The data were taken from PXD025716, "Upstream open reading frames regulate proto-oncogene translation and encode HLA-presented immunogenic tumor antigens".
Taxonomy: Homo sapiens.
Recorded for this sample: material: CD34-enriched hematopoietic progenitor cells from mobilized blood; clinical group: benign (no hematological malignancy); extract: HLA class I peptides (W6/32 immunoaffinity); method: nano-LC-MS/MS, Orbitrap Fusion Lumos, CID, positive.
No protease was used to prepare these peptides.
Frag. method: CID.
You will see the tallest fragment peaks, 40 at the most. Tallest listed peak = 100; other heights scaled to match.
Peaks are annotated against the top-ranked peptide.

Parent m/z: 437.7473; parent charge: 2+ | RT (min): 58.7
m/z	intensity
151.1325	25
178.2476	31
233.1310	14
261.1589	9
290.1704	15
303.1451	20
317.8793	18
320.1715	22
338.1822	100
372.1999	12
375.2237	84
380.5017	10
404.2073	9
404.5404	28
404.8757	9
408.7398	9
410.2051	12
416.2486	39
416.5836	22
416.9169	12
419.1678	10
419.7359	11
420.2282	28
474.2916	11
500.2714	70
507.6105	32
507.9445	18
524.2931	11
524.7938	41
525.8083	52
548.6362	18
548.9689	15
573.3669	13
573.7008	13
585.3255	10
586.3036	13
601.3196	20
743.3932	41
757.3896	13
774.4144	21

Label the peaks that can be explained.
375.2237 is y_4; 500.2714 is b_5; 743.3932 is b_8; 601.3196 is b_6; 474.2916 is y_5; 585.3255 is y_6-H2O

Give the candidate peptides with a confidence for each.
ALSEVTAAL, 99%

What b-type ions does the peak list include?
b5, b6 and b8.

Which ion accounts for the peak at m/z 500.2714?
m/z 500.2714 is due to b_5, that is, the first 5 residues (ALSEV), charge 1+.

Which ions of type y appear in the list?
y4 and y5.